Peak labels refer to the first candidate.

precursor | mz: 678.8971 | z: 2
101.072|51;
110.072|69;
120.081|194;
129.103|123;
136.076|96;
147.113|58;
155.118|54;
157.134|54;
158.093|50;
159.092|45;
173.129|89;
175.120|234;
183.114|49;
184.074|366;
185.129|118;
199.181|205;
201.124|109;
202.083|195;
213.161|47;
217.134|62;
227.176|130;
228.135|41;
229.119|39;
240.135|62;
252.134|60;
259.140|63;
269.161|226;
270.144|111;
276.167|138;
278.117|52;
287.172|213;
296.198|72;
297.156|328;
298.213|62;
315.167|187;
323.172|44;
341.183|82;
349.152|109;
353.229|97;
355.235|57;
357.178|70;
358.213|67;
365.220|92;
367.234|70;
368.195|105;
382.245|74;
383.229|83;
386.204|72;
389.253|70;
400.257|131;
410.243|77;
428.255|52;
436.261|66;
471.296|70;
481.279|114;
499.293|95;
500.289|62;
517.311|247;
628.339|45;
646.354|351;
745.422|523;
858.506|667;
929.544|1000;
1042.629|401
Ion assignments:
| m/z | ion |
|---|---|
| 175.12 | y1 +R |
| 276.17 | y2 +T |
| 389.25 | y3 +L |
| 517.31 | y4 +Q |
| 646.35 | y5 +E |
| 745.42 | y6 +V |
| 858.51 | y7 +L |
| 929.54 | y8 +A |
| 1042.63 | y9 +L |
| 202.08 | b3 +GGS |
| 315.17 | b4 +L |
| 428.26 | b5 +L |
| 499.29 | b6 +A |
| 158.09 | y1-NH3 |
| 259.14 | y2-NH3 |
| 500.29 | y4-NH3 |
| 628.34 | y5-H2O |
| 184.07 | b3-H2O |
| 297.16 | b4-H2O |
| 410.24 | b5-H2O |
| 481.28 | b6-H2O |
| 287.17 | a4 |
| 400.26 | a5 |
| 471.30 | a6 |
| 157.13 | LA-CO internal |
| 173.13 | SL-CO internal |
| 183.11 | SL-H2O internal |
| 185.13 | LA internal |
| 199.18 | LL-CO internal |
| 201.12 | SL internal |
| 213.16 | LV internal |
| 227.18 | LL internal |
| 229.12 | VE internal |
| 298.21 | LLA internal |
| 357.18 | VEQ internal |
| 101.07 | imm Q |
Best hit: GGSLLALVEQLTR (near certain)
Formula: C59H105N17O19
Monoisotopic mass: 1355.7773 Da
Precursor mass error: +1.8 ppm
Share of listed intensity explained: 74%
Bond coverage: 10 of 12
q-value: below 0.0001
Protein: Class E vacuolar protein-sorting machinery protein HSE1 (NCU06500, Q7RYH5)
Position in protein: 793-805

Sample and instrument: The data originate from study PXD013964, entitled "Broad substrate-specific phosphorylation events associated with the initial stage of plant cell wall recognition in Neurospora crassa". The sample analysed here came from Neurospora crassa. The sample: strain: FGSC 2489; genotype: wild type; medium: Vogel's salts, pre-grown on 2% sucrose; treatment: D-xylose; dose: 2 mM; time: 2 minute. Digestion: trypsin. MS/MS acquired on Q Exactive.